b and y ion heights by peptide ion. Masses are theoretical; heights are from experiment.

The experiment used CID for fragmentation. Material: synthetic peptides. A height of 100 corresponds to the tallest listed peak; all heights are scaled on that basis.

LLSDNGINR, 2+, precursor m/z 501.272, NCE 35
```text
175.119   2 = y1
227.175   20 = b2
230.137   1 = y4++
287.159   1 = y5++
289.162   6 = y2
314.207   3 = b3
388.188   6 = y7++
402.246   2 = y3
429.234   5 = b4
444.730   7 = y8++
459.267   8 = y4
543.277   2 = b5
573.310   10 = y5
600.299   1 = b6
688.337   7 = y6
713.383   1 = b7
775.369   100 = y7
827.426   2 = b8
888.453   3 = y8
```

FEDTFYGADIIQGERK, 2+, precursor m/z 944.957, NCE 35
```text
277.118   3 = b2
303.214   7 = y2
392.145   8 = b3
432.257   1 = y3
489.278   38 = y4
493.193   6 = b4
515.288   1 = y9++
543.799   4 = y10++
617.337   30 = y5
625.330   11 = y11++
640.261   13 = b5
698.865   8 = y12++
730.421   35 = y6
749.388   91 = y13++
803.325   15 = b6
806.902   71 = y14++
843.505   75 = y7
860.346   6 = b7
871.423   11 = y15++
871.905   11 = b15++
931.383   7 = b8
958.532   33 = y8
1029.569   21 = y9
1046.410   21 = b9
1086.590   100 = y10
1159.494   9 = b10
1249.654   70 = y11
1272.578   7 = b11
1396.722   14 = y12
1400.637   18 = b12
1457.658   1 = b13
1497.770   3 = y13
1586.701   5 = b14
1612.797   3 = y14
1742.802   4 = b15
```

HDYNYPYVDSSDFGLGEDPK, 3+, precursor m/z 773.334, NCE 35
```text
244.166   35 = y2
253.093   1 = b2
273.132   1 = y5++
347.135   2 = b5++
358.185   1 = y7++
359.193   42 = y3
395.661   9 = b6++
416.156   1 = b3
431.719   4 = y8++
477.193   15 = b7++
488.235   23 = y4
489.232   8 = y9++
526.727   36 = b8++
530.199   11 = b4
532.748   4 = y10++
545.257   100 = y5
576.264   9 = y11++
584.241   16 = b9++
627.757   32 = b10++
633.778   14 = y12++
658.341   37 = y6
671.273   7 = b11++
683.312   17 = y13++
693.263   99 = b5
715.362   85 = y7
728.786   30 = b12++
764.844   90 = y14++
790.315   15 = b6
813.370   35 = y15++
862.430   44 = y8
894.902   1 = y16++
915.884   54 = b16++
951.923   3 = y17++
953.379   36 = b7
977.457   37 = y9
1052.447   49 = b8
1064.490   21 = y10
1090.968   1 = y19++
1151.521   14 = y11
1167.474   16 = b9
1254.506   4 = b10
1266.548   18 = y12
1341.538   1 = b11
1365.617   4 = y13
1456.565   7 = b12
1528.680   1 = y14
1603.634   3 = b13
```